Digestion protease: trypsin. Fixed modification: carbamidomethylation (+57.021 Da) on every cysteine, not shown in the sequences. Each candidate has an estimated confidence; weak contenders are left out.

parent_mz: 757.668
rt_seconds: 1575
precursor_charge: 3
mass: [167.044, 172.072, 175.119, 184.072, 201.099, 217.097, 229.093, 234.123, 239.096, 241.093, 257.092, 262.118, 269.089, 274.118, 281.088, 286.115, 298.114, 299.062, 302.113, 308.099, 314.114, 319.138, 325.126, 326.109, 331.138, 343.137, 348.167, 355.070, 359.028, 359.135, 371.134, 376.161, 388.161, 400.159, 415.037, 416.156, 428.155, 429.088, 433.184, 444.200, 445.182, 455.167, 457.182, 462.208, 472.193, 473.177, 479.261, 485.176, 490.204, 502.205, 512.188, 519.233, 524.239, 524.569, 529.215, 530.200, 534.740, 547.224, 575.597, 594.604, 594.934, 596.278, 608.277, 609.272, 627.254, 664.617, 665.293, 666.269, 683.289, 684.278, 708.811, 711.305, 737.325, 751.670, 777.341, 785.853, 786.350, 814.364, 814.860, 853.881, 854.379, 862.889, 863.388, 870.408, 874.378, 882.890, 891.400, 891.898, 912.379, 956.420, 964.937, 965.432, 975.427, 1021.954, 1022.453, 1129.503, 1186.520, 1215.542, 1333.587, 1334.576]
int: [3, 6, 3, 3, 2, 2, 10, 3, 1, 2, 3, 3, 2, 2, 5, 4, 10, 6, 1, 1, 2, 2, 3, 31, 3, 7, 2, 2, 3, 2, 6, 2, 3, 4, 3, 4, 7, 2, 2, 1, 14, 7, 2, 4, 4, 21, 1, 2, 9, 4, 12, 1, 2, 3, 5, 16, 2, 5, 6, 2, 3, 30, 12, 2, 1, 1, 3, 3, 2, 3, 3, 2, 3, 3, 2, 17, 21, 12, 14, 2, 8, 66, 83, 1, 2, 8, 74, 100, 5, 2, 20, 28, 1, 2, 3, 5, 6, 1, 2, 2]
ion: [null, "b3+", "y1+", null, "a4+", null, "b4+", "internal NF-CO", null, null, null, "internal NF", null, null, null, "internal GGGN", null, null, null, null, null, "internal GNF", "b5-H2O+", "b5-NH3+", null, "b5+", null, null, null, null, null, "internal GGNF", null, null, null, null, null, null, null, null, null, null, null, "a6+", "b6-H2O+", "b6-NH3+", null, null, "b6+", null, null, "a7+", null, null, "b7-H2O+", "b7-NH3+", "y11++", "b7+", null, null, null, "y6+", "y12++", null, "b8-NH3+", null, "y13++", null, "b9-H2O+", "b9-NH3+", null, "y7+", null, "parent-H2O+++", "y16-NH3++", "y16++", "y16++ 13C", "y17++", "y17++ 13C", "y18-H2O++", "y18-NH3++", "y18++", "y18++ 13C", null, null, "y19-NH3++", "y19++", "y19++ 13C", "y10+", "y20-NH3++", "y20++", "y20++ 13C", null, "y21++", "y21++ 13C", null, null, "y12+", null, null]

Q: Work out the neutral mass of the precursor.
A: M = (m/z − 1.00728) × 3 = 2269.982 Da.

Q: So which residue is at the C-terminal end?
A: R (arginine).

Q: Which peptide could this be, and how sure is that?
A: GGGGNFGPGPGSNFRGGSDGYGSGR
Probability correct: 0.99